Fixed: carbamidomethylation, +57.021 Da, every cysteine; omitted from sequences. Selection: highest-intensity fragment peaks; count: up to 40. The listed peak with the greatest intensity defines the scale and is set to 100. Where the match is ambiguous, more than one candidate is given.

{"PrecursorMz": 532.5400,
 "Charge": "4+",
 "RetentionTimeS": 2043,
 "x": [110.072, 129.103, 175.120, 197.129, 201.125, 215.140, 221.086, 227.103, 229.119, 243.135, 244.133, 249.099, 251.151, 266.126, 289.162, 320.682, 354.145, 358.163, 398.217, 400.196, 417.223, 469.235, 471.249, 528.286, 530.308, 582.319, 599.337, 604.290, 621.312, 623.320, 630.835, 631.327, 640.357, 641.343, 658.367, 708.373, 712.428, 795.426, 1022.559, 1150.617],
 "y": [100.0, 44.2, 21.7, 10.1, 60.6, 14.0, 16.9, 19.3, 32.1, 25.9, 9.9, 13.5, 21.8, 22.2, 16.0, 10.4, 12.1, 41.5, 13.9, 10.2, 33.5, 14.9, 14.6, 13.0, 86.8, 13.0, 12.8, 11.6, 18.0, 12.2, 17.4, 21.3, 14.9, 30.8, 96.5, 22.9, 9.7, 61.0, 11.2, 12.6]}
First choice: KDLEILHQQNIHQLQNR - strong
PTMs: none; Bonds covered: 11 of 16; Protein match: Spindle assembly abnormal protein 6 homolog (SASS6, Q6UVJ0); Organism: Homo sapiens; Residues whose order the peaks leave open: K1-D2, L3-I5, H7-Q8, N10-I11
Fragment ions: [(110.072, "H immonium"), (175.120, "y1"), (201.125, "DL-CO internal"), (215.140, "LE-CO internal"), (227.103, "b2-NH3"), (229.119, "DL internal"), (243.135, "LE internal"), (244.133, "b2"), (251.151, "LH internal"), (266.126, "HQ internal"), (289.162, "y2"), (358.163, "DLE internal"), (398.217, "y6^2"), (400.196, "y3-NH3"), (417.223, "y3"), (469.235, "b4-NH3"), (471.249, "DLEI internal"), (528.286, "prec-NH3^4"), (530.308, "y4"), (582.319, "b5-NH3"), (599.337, "b5"), (631.327, "y10-NH3^2"), (641.343, "y5-NH3"), (658.367, "y5"), (708.373, "y11^2"), (712.428, "b6"), (795.426, "y6"), (1022.559, "y8"), (1150.617, "y9")]

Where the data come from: Sample organism: Homo sapiens. Digest: trypsin. Fragmentation technique: HCD.